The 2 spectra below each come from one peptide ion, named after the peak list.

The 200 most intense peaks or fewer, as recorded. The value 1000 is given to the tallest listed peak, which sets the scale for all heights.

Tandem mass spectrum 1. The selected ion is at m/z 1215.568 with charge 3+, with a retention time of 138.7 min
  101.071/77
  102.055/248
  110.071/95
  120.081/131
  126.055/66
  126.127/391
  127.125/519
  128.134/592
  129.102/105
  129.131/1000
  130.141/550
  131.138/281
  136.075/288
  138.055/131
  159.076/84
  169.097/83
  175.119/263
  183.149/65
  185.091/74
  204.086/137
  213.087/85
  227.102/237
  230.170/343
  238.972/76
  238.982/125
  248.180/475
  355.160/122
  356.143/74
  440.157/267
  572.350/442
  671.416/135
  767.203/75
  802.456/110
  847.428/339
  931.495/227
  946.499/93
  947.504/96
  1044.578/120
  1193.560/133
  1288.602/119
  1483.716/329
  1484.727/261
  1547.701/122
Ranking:
- [+229.1629]-DSSLSQVC[+57.0215]SPAADPEEEEPVY[+79.9663]IEMVGNILR as its M+1 isotope	fairly confident, 90%
Modifications: a TMT 6/10/11-plex tag on the N-terminus, carbamidomethylation on C8 and phosphorylation on Y21
Chemical formula: C149[13C]4H245N37[15N]O58PS2
Neutral mass: 3643.682 Da (M+1 peak)
What each peak is: {"175.119": "y1 +R", "572.350": "y5", "671.416": "y6 +V", "802.456": "y7 +M", "931.495": "y8 +E", "1044.578": "y9 +I", "1483.716": "y12 +PVY[+79.9663]", "847.428": "b6", "946.499": "b7 +V", "1193.560": "b9 +C[+57.0215]S", "1547.701": "b13", "169.097": "int. PA", "185.091": "int. SP", "213.087": "int. DP", "227.102": "int. PE", "355.160": "int. PAAD", "356.143": "int. PEE", "440.157": "int. PVY[+79.9663]", "101.071": "imm(Q)", "102.055": "imm(E)", "136.075": "imm(Y)", "230.170": "tag ion", "126.127": "reporter ion", "127.125": "reporter ion", "128.134": "reporter ion", "129.131": "reporter ion", "130.141": "reporter ion", "131.138": "reporter ion", "947.504": "b7+i", "1484.727": "y12+i"}

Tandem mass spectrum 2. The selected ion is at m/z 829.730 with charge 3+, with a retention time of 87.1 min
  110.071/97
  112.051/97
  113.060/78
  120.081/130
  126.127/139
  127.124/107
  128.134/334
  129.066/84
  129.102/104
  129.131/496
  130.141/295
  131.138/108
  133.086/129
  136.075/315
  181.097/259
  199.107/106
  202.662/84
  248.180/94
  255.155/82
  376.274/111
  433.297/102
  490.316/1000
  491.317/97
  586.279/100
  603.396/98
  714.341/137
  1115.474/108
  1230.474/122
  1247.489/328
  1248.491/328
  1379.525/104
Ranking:
- [+229.1629]-Y[+79.9663]LQDDTSDPTYTSSLGGK[+229.1629] as its M+1 isotope	fairly confident, 90%
Modifications: a TMT 6/10/11-plex tag on the N-terminus, phosphorylation on Y1 and a TMT 6/10/11-plex tag on K18
Chemical formula: C99[13C]8H167N22[15N]2O41P
Neutral mass: 2486.168 Da (M+1 peak)
What each peak is: {"376.274": "y1 +K[+229.1629]", "433.297": "y2 +G", "490.316": "y3 +G", "603.396": "y4 +L", "586.279": "b2 +[+229.1629]-Y[+79.9663]L", "714.341": "b3 +Q", "1247.489": "b8", "1230.474": "b8-17", "181.097": "int. PT-18", "199.107": "int. PT", "136.075": "imm(Y)", "126.127": "reporter ion", "127.124": "reporter ion", "128.134": "reporter ion", "129.131": "reporter ion", "130.141": "reporter ion", "131.138": "reporter ion", "491.317": "y3+i", "1248.491": "b8+i"}

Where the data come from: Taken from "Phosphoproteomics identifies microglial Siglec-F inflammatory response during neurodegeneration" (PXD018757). Taxonomy: Mus musculus. The sample: method: TMT labelled, phosphopeptide enrichment, LC-MS/MS; extract: phosphotyrosine enrichment. Proteolysis: trypsin. The method of fragmentation was HCD.